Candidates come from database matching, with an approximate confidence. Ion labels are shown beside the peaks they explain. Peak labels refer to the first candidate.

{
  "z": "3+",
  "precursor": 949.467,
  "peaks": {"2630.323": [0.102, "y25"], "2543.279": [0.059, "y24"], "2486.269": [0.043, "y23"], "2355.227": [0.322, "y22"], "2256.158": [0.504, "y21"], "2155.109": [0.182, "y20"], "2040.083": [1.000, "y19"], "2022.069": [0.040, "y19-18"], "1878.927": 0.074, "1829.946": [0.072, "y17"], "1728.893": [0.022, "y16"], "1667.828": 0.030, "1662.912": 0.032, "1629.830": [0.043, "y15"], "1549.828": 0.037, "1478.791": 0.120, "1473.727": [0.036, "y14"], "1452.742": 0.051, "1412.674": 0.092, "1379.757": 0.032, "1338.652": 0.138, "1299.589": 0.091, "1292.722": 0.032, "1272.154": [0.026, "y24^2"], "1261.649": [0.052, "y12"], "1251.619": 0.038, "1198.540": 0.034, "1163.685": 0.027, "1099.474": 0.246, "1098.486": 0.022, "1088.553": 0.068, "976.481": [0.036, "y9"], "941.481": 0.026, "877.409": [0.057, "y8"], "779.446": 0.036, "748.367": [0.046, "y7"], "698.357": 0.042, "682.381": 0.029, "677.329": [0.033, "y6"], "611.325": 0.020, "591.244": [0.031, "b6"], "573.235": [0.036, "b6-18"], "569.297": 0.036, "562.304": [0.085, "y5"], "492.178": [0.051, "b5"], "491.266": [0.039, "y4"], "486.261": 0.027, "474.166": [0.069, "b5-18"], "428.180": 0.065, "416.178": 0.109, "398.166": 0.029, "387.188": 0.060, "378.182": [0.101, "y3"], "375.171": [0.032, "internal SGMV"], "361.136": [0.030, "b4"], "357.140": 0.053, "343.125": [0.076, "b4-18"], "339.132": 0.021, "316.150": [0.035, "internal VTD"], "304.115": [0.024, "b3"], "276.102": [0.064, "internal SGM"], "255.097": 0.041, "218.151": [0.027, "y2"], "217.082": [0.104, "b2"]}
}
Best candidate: SESGMVTDPITVRPDATLVEADALC[Carbamidomethyl]AK [99%]
Modifications: carbamidomethylation on C25
Formula: C119H200N32O44S2
Bond coverage: 20 of 26
Species: Streptomyces rimosus
Measured neutral mass: 2845.379 Da
Residues the ladder does not order: S1-E2, P9-I10, P14-D15, A16-L18, A26-K27

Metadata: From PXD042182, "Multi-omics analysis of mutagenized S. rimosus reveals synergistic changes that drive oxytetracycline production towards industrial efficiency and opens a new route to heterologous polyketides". Source species: Streptomyces rimosus subsp. rimosus. Multi-omics comparison of wild-type Streptomyces rimosus with a classical-mutagenesis oxytetracycline hyperproducer, and a derivative in which the oxytetracycline cluster was deleted, grown in mannitol minimal medium. Label-free proteomes were taken during the oxytetracycline production phase (24 h) in biological triplicates. The runs here are MaxQuant peak-list partitions that each contain spectra from all samples. Conditions of this sample: material: cells. Enzymatic digestion was performed using trypsin. Instrument | Q Exactive HF. The software merged each recognised isotope cluster into one peak at charge 1.